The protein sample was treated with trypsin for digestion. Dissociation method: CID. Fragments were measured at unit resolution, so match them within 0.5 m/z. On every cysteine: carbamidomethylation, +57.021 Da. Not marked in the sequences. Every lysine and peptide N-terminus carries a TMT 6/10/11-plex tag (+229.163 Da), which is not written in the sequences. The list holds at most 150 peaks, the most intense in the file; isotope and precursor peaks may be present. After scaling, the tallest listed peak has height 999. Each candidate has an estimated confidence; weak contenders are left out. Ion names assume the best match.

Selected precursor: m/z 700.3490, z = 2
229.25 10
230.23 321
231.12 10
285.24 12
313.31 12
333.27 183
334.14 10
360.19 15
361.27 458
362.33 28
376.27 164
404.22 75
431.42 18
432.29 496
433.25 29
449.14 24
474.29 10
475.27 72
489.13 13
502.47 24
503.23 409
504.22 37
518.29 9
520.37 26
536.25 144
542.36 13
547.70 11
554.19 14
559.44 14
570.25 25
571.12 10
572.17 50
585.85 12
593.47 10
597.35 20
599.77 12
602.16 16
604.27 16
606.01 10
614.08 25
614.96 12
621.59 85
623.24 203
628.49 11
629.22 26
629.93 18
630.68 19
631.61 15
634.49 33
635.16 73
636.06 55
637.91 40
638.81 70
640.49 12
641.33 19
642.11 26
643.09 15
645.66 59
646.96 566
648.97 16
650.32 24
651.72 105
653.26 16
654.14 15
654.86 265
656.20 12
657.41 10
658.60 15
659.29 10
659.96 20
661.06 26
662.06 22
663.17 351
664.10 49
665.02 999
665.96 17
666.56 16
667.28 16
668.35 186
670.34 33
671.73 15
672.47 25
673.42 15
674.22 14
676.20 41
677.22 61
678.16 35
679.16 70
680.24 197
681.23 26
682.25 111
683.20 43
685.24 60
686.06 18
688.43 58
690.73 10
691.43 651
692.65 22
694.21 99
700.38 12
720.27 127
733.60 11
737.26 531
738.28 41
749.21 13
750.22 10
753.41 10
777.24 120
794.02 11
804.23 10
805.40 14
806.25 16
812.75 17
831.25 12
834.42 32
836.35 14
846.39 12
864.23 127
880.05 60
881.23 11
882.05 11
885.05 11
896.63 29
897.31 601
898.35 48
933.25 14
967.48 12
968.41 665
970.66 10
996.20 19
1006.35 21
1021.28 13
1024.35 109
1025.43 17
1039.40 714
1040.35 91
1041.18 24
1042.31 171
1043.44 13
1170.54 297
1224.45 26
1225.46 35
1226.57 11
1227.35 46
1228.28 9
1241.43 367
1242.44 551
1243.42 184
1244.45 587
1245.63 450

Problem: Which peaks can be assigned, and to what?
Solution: 333.27 (a1), 361.27 (b1), 362.33 (b1 isotope), 376.27 (y1), 404.22 (a2), 432.29 (b2), 433.25 (b2 isotope), 449.14 (y6^2+), 475.27 (a3), 503.23 (b3), 504.22 (b3 isotope), 536.25 (y2), 623.24 (y3), 663.17 (b4), 664.10 (b4 isotope), 680.24 (y4), 681.23 (y4 isotope), 691.43 (p-H2O^2+), 720.27 (b5), 737.26 (y5), 738.28 (y5 isotope), 777.24 (b6), 864.23 (b7), 897.31 (y6), 898.35 (y6 isotope), 968.41 (y7), 1006.35 (b8-H2O), 1024.35 (b8), 1025.43 (b8 isotope), 1039.40 (y8), 1040.35 (y8 isotope)

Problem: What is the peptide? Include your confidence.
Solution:
1. MAACGGSCK, probability 0.99

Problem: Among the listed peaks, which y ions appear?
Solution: y1, y2, y3, y4, y5, y6, y7 and y8.

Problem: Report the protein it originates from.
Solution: Probable E3 ubiquitin-protein ligase DTX3 (Dtx3, Q80V91), residues 8 to 16.

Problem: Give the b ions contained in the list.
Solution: b1, b2, b3, b4, b5, b6, b7 and b8.

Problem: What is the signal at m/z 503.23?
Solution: The peak at m/z 503.23 comes from b3, that is, the first 3 residues (MAA), charge 1+.